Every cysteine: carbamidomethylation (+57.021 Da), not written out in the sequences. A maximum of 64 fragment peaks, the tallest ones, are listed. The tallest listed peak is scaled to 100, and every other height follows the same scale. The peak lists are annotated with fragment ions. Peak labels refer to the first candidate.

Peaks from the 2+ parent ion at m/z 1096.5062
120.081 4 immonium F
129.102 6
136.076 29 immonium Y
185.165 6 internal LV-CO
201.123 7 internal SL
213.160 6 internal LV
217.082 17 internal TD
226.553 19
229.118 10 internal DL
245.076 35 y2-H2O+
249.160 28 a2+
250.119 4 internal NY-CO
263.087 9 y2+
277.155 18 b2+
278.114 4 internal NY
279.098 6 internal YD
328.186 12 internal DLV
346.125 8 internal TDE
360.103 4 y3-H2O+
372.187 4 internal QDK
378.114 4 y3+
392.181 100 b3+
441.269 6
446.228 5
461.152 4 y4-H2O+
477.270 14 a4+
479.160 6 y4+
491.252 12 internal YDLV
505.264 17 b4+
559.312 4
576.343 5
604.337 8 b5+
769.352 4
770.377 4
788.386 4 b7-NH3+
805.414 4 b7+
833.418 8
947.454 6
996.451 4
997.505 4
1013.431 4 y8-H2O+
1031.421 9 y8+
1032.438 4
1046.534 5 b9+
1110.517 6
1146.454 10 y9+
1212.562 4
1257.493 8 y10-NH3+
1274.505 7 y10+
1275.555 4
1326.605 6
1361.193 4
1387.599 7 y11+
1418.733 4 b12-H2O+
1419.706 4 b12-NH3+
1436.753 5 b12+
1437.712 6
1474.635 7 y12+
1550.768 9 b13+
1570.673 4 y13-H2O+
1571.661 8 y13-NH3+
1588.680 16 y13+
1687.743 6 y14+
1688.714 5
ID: LYDLVNSLQDKFNYTDED
Match confidence: secure
Modified residues: none
Explained intensity: 81%
Bond coverage: 14 of 17
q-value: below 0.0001
From protein: S-layer protein (Ferpe_1923, H9UEM9)
Taxon: Fervidobacterium pennivorans
Measured neutral mass: 2190.998 Da
Cleavage: one end was not made by the enzyme
Order not shown by the fragments: L1-Y2, K11-F12, E17-D18

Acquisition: Sample organism: Fervidobacterium pennivorans DSM 9078. Sample details: strain: DSM 9078; genome: CP003260. The proteins had been digested by trypsin. Spectrometer: Orbitrap Exploris 480.